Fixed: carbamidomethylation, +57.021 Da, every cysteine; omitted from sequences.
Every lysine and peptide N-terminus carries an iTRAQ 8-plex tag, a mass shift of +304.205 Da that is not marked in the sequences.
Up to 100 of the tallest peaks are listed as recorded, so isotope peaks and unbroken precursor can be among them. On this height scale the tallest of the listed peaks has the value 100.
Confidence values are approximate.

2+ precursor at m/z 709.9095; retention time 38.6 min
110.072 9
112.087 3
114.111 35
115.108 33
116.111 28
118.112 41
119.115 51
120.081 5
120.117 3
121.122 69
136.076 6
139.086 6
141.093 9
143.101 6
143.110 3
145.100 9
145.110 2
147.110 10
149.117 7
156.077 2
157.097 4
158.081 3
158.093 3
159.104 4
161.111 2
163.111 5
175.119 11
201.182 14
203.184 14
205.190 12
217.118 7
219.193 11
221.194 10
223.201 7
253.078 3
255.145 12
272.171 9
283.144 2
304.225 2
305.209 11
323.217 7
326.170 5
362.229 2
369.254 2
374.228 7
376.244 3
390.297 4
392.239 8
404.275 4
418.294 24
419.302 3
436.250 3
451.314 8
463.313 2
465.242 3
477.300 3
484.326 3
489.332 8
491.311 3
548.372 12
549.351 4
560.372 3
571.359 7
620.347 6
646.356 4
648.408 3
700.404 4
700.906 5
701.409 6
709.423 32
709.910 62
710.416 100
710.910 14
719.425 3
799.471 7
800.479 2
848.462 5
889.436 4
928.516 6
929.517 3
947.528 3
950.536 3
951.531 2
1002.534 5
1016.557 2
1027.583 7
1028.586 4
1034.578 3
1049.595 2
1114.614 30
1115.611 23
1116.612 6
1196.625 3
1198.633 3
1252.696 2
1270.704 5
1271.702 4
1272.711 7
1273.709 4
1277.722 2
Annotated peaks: 175.119 y1 +R, 272.171 y2 +P, 571.359 y5 +VSL, 700.404 y6 +E, 799.471 y7 +V, 928.516 y8 +E, 1027.583 y9 +V, 392.239 b1 +S, 491.311 b2 +V, 620.347 b3 +E, 719.425 b4 +V, 848.462 b5 +E, 947.528 b6 +V, 1034.578 b7 +S, 158.093 y1-NH3, 255.145 y2-NH3, 1016.557 b7-H2O, 463.313 a2, 700.906 p-H2O²⁺, 701.409 p-NH3²⁺, 709.910 p²⁺, 112.087 imm(R-NH3), 114.111 reporter ion, 115.108 reporter ion, 116.111 reporter ion, 118.112 reporter ion, 119.115 reporter ion, 120.117 reporter ion, 121.122 reporter ion, 710.416 p²⁺ iso1, 800.479 y7 iso1, 929.517 y8 iso1, 1028.586 y9 iso1
Peptide call: SVEVEVSLPR (0.99)
Formula: C55[13C]7H107N16[15N]O20; Mass error: -2.7 ppm; Explained intensity: 55%; Cleavages seen: 9 of 9; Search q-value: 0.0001; Neutral mass: 1417.804 Da

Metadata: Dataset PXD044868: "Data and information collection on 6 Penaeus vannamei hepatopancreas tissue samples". organism=Penaeus vannamei. Digestion protease: trypsin. Data acquired on Q Exactive HF.